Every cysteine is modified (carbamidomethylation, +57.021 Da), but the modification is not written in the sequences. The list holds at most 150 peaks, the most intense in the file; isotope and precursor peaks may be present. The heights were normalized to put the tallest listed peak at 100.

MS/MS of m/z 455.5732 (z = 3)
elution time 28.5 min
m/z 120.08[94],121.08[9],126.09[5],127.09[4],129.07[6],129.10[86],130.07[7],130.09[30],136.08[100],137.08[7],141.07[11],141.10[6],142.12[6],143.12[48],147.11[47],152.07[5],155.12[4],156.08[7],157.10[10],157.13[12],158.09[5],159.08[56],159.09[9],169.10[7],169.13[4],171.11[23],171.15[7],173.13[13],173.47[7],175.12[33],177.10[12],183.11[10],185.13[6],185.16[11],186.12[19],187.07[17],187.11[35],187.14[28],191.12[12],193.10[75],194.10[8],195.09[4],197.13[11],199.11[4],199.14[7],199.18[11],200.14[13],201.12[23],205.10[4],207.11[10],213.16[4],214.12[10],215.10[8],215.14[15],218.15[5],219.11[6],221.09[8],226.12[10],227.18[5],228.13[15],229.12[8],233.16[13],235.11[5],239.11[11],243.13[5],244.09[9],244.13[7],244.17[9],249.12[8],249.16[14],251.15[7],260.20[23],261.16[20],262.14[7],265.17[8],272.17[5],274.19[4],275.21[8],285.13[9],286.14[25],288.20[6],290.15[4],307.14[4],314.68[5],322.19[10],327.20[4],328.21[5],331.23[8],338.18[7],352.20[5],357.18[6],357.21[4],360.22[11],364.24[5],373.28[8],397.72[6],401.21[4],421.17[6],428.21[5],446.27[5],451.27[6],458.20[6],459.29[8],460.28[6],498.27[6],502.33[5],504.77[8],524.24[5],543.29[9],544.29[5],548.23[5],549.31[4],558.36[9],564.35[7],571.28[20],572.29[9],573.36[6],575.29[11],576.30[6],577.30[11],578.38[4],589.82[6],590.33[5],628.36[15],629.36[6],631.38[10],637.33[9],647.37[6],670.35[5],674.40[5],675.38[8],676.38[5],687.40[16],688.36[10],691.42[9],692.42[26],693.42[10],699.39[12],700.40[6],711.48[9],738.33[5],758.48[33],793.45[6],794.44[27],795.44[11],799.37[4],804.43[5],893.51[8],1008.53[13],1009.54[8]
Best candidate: DAGLDVYEQVKK, 99%
Modifications: none
Error: -0.4 ppm
Share of listed intensity explained: 27%
Bonds covered: 9 of 11
Observed mass: 1363.698 Da
Peak labels: 136.08 immonium Y, 129.10 y1-18, 159.08 a2, 147.11 y1, 130.09 y1-17, 794.44 y6, 286.14 int GLD, 187.07 b2, 1008.53 y8, 795.44 y6 isotope, 631.38 y5, 244.09 b3, 893.51 y7, 275.21 y2, 504.77 y8^2+, 1009.54 y8 isotope, 137.08 immonium Y isotope, 589.82 y10^2+, 421.17 int YEQ, 357.18 b4, 397.72 y6^2+, 590.33 y10^2+ isotope, 502.33 y4

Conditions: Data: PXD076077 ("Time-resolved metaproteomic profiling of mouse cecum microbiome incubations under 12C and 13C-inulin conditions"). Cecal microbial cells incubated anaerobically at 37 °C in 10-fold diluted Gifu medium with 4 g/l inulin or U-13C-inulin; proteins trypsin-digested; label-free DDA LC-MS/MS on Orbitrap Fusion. Digestion: trypsin. MS/MS on Orbitrap Fusion, fragmentation by HCD.